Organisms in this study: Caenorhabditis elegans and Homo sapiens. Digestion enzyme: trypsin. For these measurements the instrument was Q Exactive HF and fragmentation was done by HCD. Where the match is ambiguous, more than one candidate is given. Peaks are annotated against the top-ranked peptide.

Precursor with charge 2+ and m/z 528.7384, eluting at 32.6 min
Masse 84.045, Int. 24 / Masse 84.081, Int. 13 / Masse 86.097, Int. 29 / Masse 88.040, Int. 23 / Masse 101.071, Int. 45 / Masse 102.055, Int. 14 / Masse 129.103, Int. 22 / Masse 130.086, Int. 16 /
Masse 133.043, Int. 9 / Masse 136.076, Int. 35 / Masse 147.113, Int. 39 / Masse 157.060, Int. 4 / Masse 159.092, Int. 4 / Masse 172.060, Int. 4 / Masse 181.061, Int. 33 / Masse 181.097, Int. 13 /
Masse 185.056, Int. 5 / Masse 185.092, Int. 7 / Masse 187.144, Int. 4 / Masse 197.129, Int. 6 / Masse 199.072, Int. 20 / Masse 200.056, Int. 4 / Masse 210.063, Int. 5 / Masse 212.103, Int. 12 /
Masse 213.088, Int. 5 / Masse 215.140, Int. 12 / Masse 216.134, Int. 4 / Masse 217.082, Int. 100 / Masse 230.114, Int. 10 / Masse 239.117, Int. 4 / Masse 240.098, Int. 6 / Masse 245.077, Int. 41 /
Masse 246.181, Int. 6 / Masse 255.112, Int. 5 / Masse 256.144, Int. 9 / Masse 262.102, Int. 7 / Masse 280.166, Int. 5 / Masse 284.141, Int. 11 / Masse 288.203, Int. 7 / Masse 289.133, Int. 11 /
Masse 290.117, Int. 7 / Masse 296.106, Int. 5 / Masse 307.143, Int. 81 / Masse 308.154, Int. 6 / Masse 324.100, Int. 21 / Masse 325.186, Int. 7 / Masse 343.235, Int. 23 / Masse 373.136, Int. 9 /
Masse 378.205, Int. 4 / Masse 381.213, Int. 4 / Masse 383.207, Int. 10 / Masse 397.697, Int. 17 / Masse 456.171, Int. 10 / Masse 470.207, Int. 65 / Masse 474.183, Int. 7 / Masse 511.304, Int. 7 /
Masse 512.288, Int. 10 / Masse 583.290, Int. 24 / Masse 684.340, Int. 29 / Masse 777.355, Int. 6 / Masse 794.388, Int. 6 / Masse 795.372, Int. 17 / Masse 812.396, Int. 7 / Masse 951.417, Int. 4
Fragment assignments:
y1 +K 147.113
y2 +C[+57.0215] 307.143
y3 +Y 470.207
y4 +L 583.290
y5 +T 684.340
y6 +Q 812.396
b2 +DE 245.077
b3 +Q 373.136
b4 +T 474.183
y1-H2O 129.103
y1-NH3 130.086
y2-H2O 289.133
y2-NH3 290.117
y6-H2O 794.388
y6-NH3 795.372
y6-H2O²⁺ 397.697
b4-H2O 456.171
a1 88.040
a2 217.082
int TL-CO 187.144
int TL-H2O 197.129
int QT-H2O 212.103
int TL 215.140
int QT 230.114
int YC[+57.0215]-CO 296.106
int YC[+57.0215] 324.100
int TLY 378.205
immonium E-H2O 84.045
immonium K-NH3 84.081
immonium L/I 86.097
immonium Q 101.071
immonium E 102.055
immonium C(cam) 133.043
immonium Y 136.076
Ranked matches:
* DEQTLYC[+57.0215]K (firm)
PTMs: carbamidomethylation on C7; Calculated mass: 1055.4594 Da; Intensity explained: 76%; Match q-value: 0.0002; Protein: Uncharacterized protein C44B7.5 (C44B7.5, Q18594); Location: 151-158; Species: Caenorhabditis elegans; Residues the ladder does not order: D1-E2